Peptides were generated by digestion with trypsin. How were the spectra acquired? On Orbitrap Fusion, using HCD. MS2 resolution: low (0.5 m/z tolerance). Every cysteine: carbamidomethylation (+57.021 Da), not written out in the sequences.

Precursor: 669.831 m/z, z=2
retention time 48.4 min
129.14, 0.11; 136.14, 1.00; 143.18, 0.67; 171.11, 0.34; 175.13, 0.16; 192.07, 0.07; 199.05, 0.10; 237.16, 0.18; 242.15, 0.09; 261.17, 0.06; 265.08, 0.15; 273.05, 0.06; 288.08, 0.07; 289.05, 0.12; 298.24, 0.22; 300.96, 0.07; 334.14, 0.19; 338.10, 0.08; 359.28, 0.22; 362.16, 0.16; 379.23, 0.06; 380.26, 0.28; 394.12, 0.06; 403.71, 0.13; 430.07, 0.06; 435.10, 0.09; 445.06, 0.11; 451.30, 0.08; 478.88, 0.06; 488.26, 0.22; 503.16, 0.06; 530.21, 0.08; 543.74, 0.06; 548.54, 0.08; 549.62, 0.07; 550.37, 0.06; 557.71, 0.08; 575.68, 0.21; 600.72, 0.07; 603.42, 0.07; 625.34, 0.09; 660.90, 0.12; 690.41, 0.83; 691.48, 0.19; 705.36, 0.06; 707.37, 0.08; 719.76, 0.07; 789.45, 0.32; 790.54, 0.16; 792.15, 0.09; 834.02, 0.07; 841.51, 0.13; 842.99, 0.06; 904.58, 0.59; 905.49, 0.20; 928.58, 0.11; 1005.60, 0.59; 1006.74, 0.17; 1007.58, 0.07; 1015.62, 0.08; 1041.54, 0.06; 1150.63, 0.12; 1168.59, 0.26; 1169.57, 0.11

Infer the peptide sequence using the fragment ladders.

For precursor m/z 669.831 and charge 2+: neutral mass 1337.647 Da.

y ions: C-terminus first, starting mass water plus a proton (19.018):
y1 175.13: +156.11 = R
y3 359.28: +184.15 = tentatively A + L/I, or P + S, order unknown
y4 488.26: +128.98 = E
y5 603.42: +115.16 = D
y6 690.41: +86.99 = S
y7 789.45: +99.04 = V
y8 904.58: +115.13 = D
y9 1005.60: +101.02 = T
y10 1168.59: +162.99 = Y
Intact peptide (MH+) less the final y ion: 170.06 = tentatively A + V, or G + L/I, order unknown

b series (read from the N-terminus; start 1.007, a proton):
b2 171.11: +170.10 = tentatively A + V, or G + L/I, order unknown
b3 334.14: +163.03 = Y
b5 550.37: +216.23 = tentatively D + T, or E + S, order unknown

Together the steps give [gap 170.10]YTDVSDE[gap 184.15]R, with each open stretch written as its mass.

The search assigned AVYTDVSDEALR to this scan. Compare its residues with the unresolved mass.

170.10: AV, 170.106 by calculation
184.15: AL, 184.121 by calculation
Calculated mass 1337.646 Da; observed 1337.647 Da.

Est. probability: 0.99
Peak labels: y1 at 175.13, y3 at 359.28, y4 at 488.26, y5 at 603.42, y6 at 690.41, y7 at 789.45, y8 at 904.58, y9 at 1005.60, y10 at 1168.59, b2 at 171.11, b3 at 334.14, b5 at 550.37, y10-H2O at 1150.63, y11-H2O²⁺ at 625.34, a2 at 143.18, prec-H2O²⁺ at 660.90, imm(Y) at 136.14, y6 13C at 691.48, y7 13C at 790.54, y8 13C at 905.49, y9 13C at 1006.74, y10 13C at 1169.57